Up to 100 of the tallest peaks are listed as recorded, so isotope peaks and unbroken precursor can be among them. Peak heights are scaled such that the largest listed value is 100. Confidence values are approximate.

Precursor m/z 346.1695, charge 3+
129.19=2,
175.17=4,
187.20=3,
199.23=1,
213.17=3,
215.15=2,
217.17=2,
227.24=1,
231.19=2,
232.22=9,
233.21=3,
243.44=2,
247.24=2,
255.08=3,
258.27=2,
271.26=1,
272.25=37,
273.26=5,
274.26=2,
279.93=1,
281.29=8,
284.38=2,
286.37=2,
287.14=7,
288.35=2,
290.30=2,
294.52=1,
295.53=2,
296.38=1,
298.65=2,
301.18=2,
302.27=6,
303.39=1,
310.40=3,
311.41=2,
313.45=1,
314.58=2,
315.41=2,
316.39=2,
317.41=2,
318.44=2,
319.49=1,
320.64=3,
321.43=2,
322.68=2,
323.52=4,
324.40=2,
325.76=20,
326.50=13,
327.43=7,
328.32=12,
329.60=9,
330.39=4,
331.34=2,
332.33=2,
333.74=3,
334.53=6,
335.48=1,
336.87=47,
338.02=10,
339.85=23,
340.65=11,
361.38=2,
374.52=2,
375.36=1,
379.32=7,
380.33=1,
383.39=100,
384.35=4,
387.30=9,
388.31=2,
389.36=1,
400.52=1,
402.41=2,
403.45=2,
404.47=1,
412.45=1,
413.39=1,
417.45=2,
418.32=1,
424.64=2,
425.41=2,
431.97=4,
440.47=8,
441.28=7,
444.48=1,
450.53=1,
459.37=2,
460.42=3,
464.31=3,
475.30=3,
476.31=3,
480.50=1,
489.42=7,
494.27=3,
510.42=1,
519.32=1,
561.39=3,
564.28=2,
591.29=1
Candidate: RDDRDFGR, 99%
Molecular formula: C41H65N17O15; Calculated monoisotopic mass: 1035.4846 Da; Precursor error: +2.0 ppm; Intensity explained: 39%; Backbone bonds with an ion: 6 of 7; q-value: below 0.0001; Source protein: Eukaryotic translation initiation factor 3 subunit A (A0A8W8IN05); Species: Magallana gigas; Measured neutral mass: 1035.487 Da
Annotated peaks:
a1	129.19
y1	175.17
y2	232.22
b2 or b4^2	272.25
y5^2	325.76
b5^2	329.60
y3	379.32
y3+i	380.33
y6^2	383.39
b3	387.30
b3+i	388.31
y4	494.27

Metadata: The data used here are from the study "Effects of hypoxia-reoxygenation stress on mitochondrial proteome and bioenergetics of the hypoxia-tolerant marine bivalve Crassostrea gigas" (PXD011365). The material is from Magallana gigas. Sample details: material: gill mitochondria; extract: phosphoprotein-enriched mitochondrial proteins. Enzyme used for proteolysis: trypsin. Fragment tolerance: 0.5 m/z.